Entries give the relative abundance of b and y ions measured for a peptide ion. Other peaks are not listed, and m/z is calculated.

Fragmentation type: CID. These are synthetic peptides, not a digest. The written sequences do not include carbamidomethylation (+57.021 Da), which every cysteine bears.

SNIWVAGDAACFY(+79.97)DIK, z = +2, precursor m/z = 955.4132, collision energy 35
315.166 [4] b(3), 375.224 [5] y(3),
501.246 [13] b(4), 591.730 [1] y(9)++,
600.314 [23] b(5), 618.253 [13] y(4),
620.241 [1] y(10)++, 655.760 [4] y(11)++,
671.351 [18] b(6), 705.294 [1] y(12)++,
728.373 [8] b(7), 765.322 [14] y(5),
798.334 [31] y(13)++, 843.400 [14] b(8),
854.876 [14] y(14)++, 911.897 [10] y(15)++,
914.437 [28] b(9), 925.353 [25] y(6),
985.474 [13] b(10), 996.390 [32] y(7),
1067.427 [23] y(8), 1145.504 [8] b(11),
1182.454 [22] y(9), 1239.475 [82] y(10),
1292.573 [11] b(12), 1310.512 [100] y(11),
1409.581 [37] y(12), 1535.603 [7] b(13),
1595.660 [11] y(13), 1650.629 [6] b(14),
1763.714 [13] b(15)

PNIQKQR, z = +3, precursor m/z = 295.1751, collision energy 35
152.092 [2] y(2)++, 175.119 [12] y(1),
212.103 [18] b(2), 216.140 [5] y(3)++,
280.169 [11] y(4)++, 303.178 [31] y(2),
325.187 [10] b(3), 336.711 [30] y(5)++,
355.203 [3] b(6)++, 393.733 [100] y(6)++,
431.272 [15] y(3), 453.246 [5] b(4),
559.331 [2] y(4)

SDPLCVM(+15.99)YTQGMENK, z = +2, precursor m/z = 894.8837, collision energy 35
390.198 [2] y(3), 413.203 [2] b(4),
521.239 [1] y(4), 573.234 [4] b(5),
578.260 [9] y(5), 672.302 [8] b(6),
688.786 [3] y(11)++, 706.319 [5] y(6),
793.854 [100] y(13)++, 807.367 [8] y(7),
819.338 [7] b(7), 851.368 [3] y(14)++,
970.430 [8] y(8), 982.401 [5] b(8),
1083.448 [5] b(9), 1117.465 [14] y(9),
1211.507 [4] b(10), 1216.534 [10] y(10),
1268.529 [1] b(11), 1376.564 [12] y(11),
1399.569 [4] b(12), 1528.612 [2] b(13),
1642.655 [1] b(14)

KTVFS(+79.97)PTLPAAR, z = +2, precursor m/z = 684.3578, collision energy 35
230.150 [3] b(2), 246.156 [2] y(2),
314.692 [2] y(6)++, 317.193 [3] y(3),
329.218 [7] b(3), 363.219 [3] y(7)++,
414.246 [71] y(4), 421.196 [2] b(7)++,
446.718 [2] y(8)++, 476.287 [13] b(4),
477.738 [3] b(8)++, 520.252 [6] y(9)++,
526.265 [4] b(9)++, 527.330 [20] y(5),
569.786 [12] y(10)++, 597.302 [3] b(11)++,
620.310 [22] y(11)++, 628.378 [15] y(6),
643.285 [8] b(5), 725.430 [100] y(7),
740.338 [3] b(6), 841.386 [4] b(7),
892.429 [11] y(8), 954.470 [14] b(8),
1039.497 [15] y(9), 1051.522 [1] b(9),
1122.559 [1] b(10), 1138.566 [7] y(10),
1193.597 [6] b(11), 1239.613 [4] y(11)

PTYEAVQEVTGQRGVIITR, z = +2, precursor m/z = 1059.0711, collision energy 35
362.171 [2] b(3), 389.251 [7] y(3),
491.214 [13] b(4), 500.307 [2] y(9)++,
502.335 [10] y(4), 550.830 [1] y(10)++,
562.251 [18] b(5), 600.365 [12] y(11)++,
601.403 [5] y(5), 658.425 [33] y(6),
661.319 [13] b(6), 664.886 [2] y(12)++,
728.915 [6] y(13)++, 730.362 [2] b(13)++,
758.873 [2] b(14)++, 778.449 [5] y(14)++,
789.378 [11] b(7), 808.407 [6] b(15)++,
814.526 [100] y(7), 864.949 [5] b(16)++,
878.489 [7] y(16)++, 918.420 [13] b(8),
921.491 [4] b(17)++, 942.584 [4] y(8),
960.021 [12] y(17)++, 972.015 [4] b(18)++,
999.606 [13] y(9), 1010.545 [13] y(18)++,
1017.489 [26] b(9), 1100.653 [8] y(10),
1118.536 [4] b(10), 1175.558 [1] b(11),
1199.722 [23] y(11), 1303.616 [2] b(12),
1328.765 [6] y(12), 1456.823 [6] y(13),
1459.718 [18] b(13), 1516.739 [11] b(14),
1555.891 [2] y(14), 1615.807 [8] b(15),
1728.891 [7] b(16), 1841.976 [5] b(17),
1943.023 [17] b(18)

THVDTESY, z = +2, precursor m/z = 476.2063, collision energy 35
182.081 [58] y(1), 239.114 [2] b(2),
269.113 [61] y(2), 338.182 [2] b(3),
385.669 [11] b(7)++, 398.156 [4] y(3),
453.209 [12] b(4), 499.203 [2] y(4),
554.257 [6] b(5), 683.299 [79] b(6),
713.299 [1] y(6), 770.332 [100] b(7)

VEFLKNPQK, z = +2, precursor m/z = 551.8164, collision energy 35
229.118 [27] b(2), 275.171 [2] y(2),
307.685 [2] y(5)++, 364.227 [3] y(6)++,
372.224 [16] y(3), 376.187 [27] b(3),
414.734 [5] b(7)++, 437.761 [100] y(7)++,
478.764 [2] b(8)++, 486.267 [42] y(4),
489.271 [15] b(4), 502.282 [23] y(8)++,
614.362 [36] y(5), 617.366 [9] b(5),
727.446 [25] y(6), 731.409 [13] b(6),
828.461 [1] b(7), 874.515 [40] y(7),
956.520 [13] b(8)

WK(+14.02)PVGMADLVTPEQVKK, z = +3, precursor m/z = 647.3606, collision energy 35
275.208 [2] y(2), 329.197 [9] b(2),
357.194 [3] b(6)++, 364.719 [11] y(6)++,
374.276 [3] y(3), 392.712 [1] b(7)++,
415.243 [21] y(7)++, 450.226 [14] b(8)++,
464.777 [8] y(8)++, 502.335 [4] y(4),
506.768 [13] b(9)++, 521.319 [13] y(9)++,
525.318 [17] b(4), 556.302 [9] b(10)++,
578.832 [7] y(10)++, 582.340 [10] b(5),
606.826 [19] b(11)++, 614.351 [4] y(11)++,
631.377 [9] y(5), 655.352 [2] b(12)++,
679.871 [2] y(12)++, 708.382 [1] y(13)++,
713.380 [5] b(6), 719.874 [4] b(13)++,
728.430 [61] y(6), 757.916 [4] y(14)++,
783.903 [12] b(14)++, 784.417 [26] b(7),
806.442 [100] y(15)++, 829.478 [61] y(7),
833.437 [8] b(15)++, 877.498 [7] y(16)++,
897.485 [6] b(16)++, 899.444 [25] b(8),
928.546 [24] y(8), 1012.528 [17] b(9),
1041.630 [3] y(9), 1111.597 [10] b(10),
1156.657 [11] y(10), 1212.645 [4] b(11)

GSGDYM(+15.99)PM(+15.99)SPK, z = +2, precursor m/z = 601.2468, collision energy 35
202.082 [1] b(3), 244.166 [5] y(2),
317.109 [8] b(4), 331.198 [8] y(3),
443.196 [5] y(7)++, 478.233 [3] y(4),
480.173 [10] b(5), 500.709 [4] y(8)++,
529.220 [17] y(9)++, 572.736 [4] y(10)++,
575.286 [100] y(5), 627.208 [26] b(6),
722.321 [25] y(6), 871.296 [6] b(8),
885.384 [17] y(7), 958.328 [6] b(9),
1000.411 [2] y(8), 1055.381 [1] b(10),
1057.433 [2] y(9)

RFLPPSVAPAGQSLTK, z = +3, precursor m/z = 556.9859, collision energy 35
248.160 [2] y(2), 399.237 [18] b(7)++,
401.227 [85] y(8)++, 417.261 [3] b(3),
434.756 [100] b(8)++, 436.745 [19] y(9)++,
448.277 [2] y(4), 483.282 [7] b(9)++,
486.280 [2] y(10)++, 514.314 [3] b(4),
518.801 [16] b(10)++, 529.796 [2] y(11)++,
547.311 [20] b(11)++, 576.335 [2] y(5),
611.366 [3] b(5), 626.848 [2] y(13)++,
633.357 [12] y(6), 654.857 [3] b(13)++,
683.390 [1] y(14)++, 698.398 [6] b(6),
704.394 [5] y(7), 711.399 [8] b(14)++,
756.925 [1] y(15)++, 761.922 [9] b(15)++,
797.467 [13] b(7), 801.446 [81] y(8),
868.504 [30] b(8), 872.484 [5] y(9)

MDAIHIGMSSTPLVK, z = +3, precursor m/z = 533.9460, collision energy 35
247.075 [6] b(2), 318.112 [2] b(3),
322.703 [1] y(6)++, 341.173 [1] b(6)++,
366.219 [1] y(7)++, 369.684 [2] b(7)++,
431.196 [2] b(4), 435.204 [5] b(8)++,
456.318 [6] y(4), 460.250 [1] y(9)++,
478.720 [4] b(9)++, 516.792 [7] y(10)++,
522.236 [15] b(10)++, 557.366 [4] y(5),
568.255 [4] b(5), 585.321 [9] y(11)++,
641.863 [13] y(12)++, 644.398 [6] y(6),
677.382 [62] y(13)++, 681.339 [1] b(6),
727.363 [2] b(14)++, 731.430 [8] y(7),
734.895 [100] y(14)++, 738.360 [4] b(7),
862.470 [2] y(8), 869.401 [2] b(8),
919.492 [5] y(9)

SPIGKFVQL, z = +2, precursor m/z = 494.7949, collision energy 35
185.092 [11] b(2), 242.150 [19] b(5)++,
260.160 [14] y(2), 298.176 [20] b(3),
355.198 [5] b(4), 359.229 [3] y(3),
365.218 [3] b(7)++, 402.753 [31] y(7)++,
429.248 [100] b(8)++, 451.279 [37] y(8)++,
483.293 [8] b(5), 506.297 [2] y(4),
630.361 [7] b(6), 634.392 [6] y(5),
691.414 [74] y(6), 729.429 [51] b(7),
804.498 [32] y(7), 857.488 [30] b(8)